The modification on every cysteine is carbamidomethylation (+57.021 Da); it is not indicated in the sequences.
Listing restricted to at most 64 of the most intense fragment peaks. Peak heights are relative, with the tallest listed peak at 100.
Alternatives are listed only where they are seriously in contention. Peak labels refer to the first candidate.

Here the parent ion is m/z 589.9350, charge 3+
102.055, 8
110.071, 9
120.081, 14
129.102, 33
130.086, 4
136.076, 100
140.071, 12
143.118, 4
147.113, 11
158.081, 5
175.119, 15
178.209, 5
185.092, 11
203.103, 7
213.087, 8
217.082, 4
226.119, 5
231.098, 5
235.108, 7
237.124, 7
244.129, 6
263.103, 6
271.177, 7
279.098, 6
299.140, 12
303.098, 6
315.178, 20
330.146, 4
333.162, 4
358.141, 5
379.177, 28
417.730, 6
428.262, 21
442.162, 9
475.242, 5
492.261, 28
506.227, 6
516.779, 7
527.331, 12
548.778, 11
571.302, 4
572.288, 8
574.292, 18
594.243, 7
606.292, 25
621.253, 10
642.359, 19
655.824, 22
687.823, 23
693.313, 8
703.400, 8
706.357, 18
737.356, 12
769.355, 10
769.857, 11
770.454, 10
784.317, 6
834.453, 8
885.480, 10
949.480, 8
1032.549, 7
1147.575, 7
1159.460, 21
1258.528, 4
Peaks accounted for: y1 at 175.119; y3 at 379.177; y4 at 492.261; y6 at 706.357; y7 at 834.453; y7++ at 417.730; y8 at 949.480; y8++ at 475.242; y9++ at 548.778; y10++ at 606.292; y11++ at 687.823; y12++ at 769.355; b2 at 231.098; y3-CH4SO at 315.178; y4-CH4SO at 428.262; y5-CH4SO at 527.331; y6-CH4SO at 642.359; y7-CH4SO at 770.454; y8-CH4SO at 885.480; y9-CH4SO at 1032.549; y9-CH4SO++ at 516.779; y10-CH4SO at 1147.575; y10-CH4SO++ at 574.292; y11-CH4SO++ at 655.824; y12-CH4SO++ at 737.356; b2-H2O at 213.087; b9-H2O at 1159.460; b10-H2O at 1258.528; a1 at 102.055; a2 at 203.103; int(DF-CO) at 235.108; int(DK) at 244.129; int(DF) at 263.103; int(YD) at 279.098; int(YYD) at 442.162; int(DFDK) at 506.227; F immonium at 120.081; Y immonium at 136.076; y12++ 13C at 769.857
Best candidate: ETYYDFDKDVIGM[Oxidation]R
Conf.: confident
Observed mass: 1766.783 Da

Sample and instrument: The biological material was derived from Borreliella burgdorferi. Sample details: run type: fraction series; strain: B31-5A4; extract: total proteome, high pH reversed-phase fractionation; fraction: fraction 11.